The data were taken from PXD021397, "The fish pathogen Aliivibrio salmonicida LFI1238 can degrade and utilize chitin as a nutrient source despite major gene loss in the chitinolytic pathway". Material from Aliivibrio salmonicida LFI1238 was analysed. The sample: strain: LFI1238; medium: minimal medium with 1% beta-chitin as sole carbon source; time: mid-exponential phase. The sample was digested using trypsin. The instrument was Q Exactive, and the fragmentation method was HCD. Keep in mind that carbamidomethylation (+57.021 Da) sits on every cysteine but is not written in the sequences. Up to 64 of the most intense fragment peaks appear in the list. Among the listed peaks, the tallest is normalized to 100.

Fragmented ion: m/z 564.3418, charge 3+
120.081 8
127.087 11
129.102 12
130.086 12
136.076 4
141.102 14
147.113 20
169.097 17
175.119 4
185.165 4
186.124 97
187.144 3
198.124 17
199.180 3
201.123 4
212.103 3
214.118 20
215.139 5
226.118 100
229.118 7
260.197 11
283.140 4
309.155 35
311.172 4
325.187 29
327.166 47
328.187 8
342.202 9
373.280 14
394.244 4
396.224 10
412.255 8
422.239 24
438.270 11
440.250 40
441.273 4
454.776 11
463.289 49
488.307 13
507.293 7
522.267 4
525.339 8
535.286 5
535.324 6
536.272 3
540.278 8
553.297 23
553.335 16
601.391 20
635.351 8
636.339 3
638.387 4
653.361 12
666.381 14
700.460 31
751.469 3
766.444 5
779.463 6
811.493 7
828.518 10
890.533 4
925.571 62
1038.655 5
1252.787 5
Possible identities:
* NVPQTLIPQVIDLLK [99%]
PTMs: none
Chemical formula: C78H135N19O22
Precursor mass error: +0.4 ppm
Cleavages seen: 13 of 14
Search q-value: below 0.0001
Protein match: Hydrolase (VSAL_I2932, B6EGQ1)
Residues: 82-96
Species: Aliivibrio salmonicida
Stretches of unproven order: N1-V2
Fragment matches: 129.10 is y1-H2O, 130.09 is y1-NH3, 147.11 is y1, 186.12 is a2, 187.14 is y3++, 198.12 is int. PQ-CO, 201.12 is int. ID-CO, 214.12 is b2, 215.14 is int. TL, 226.12 is int. PQ, 229.12 is int. ID, 260.20 is y2, 309.16 is int. PQT-H2O, 311.17 is b3, 325.19 is int. VPQ, 327.17 is int. PQT, 328.19 is int. VID, 342.20 is int. IDL, 373.28 is y3, 438.27 is int. IPQV, 440.25 is int. PQTL, 441.27 is int. VIDL, 454.78 is y8-NH3++, 463.29 is y8++, 488.31 is y4, 522.27 is b5-H2O, 540.28 is b5, 553.30 is int. PQVID, 553.34 is int. PQTLI, 601.39 is y5, 635.35 is b6-H2O, 636.34 is b6-NH3, 653.36 is b6, 666.38 is int. PQVIDL, 700.46 is y6, 766.44 is b7, 811.49 is y7-NH3, 828.52 is y7, 925.57 is y8, 1038.66 is y9, 1252.79 is y11